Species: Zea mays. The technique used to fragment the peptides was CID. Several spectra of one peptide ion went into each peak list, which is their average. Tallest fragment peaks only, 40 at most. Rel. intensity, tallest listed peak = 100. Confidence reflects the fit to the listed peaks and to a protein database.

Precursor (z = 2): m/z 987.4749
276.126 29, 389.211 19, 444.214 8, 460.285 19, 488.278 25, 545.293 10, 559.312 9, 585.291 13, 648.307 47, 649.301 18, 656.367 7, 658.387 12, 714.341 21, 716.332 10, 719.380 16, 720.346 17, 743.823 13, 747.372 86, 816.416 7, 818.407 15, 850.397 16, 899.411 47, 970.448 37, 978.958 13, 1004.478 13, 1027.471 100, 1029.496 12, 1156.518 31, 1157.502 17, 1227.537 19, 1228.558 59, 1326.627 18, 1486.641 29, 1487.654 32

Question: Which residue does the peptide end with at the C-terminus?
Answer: Lysine (K).

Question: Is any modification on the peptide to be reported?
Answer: Yes, it bears carbamidomethylation on C6.

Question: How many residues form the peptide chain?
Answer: The peptide has 18 residues.

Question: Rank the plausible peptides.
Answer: GFALVC[+57.0215]VAEGAGQEYFQK
Certainty: high, 99%

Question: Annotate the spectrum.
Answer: 276.126 = b3, 389.211 = b4, 444.214 = internal-ALVC[+57.0215], 460.285 = a5, 488.278 = b5, 585.291 = y4, 648.307 = b6, 649.301 = b6 13C, 714.341 = y5, 719.380 = a7, 743.823 = y13(2+), 747.372 = b7, 818.407 = b8, 899.411 = y7, 970.448 = y8, 978.958 = precursor-NH3(2+), 1004.478 = b10, 1027.471 = y9, 1156.518 = y10, 1227.537 = y11, 1326.627 = y12, 1486.641 = y13, 1487.654 = y13 13C

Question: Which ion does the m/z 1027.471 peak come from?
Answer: What appears at m/z 1027.471 is y9, namely the last 9 residues (GAGQEYFQK), charge 1+.

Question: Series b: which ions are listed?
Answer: b3, b4, b5, b6, b7, b8 and b10.

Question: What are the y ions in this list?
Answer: y4, y5, y7, y8, y9, y10, y11, y12 and y13.

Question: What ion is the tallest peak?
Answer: m/z 1027.471 is labelled y9, which refers to the last 9 residues (GAGQEYFQK), charge 1+.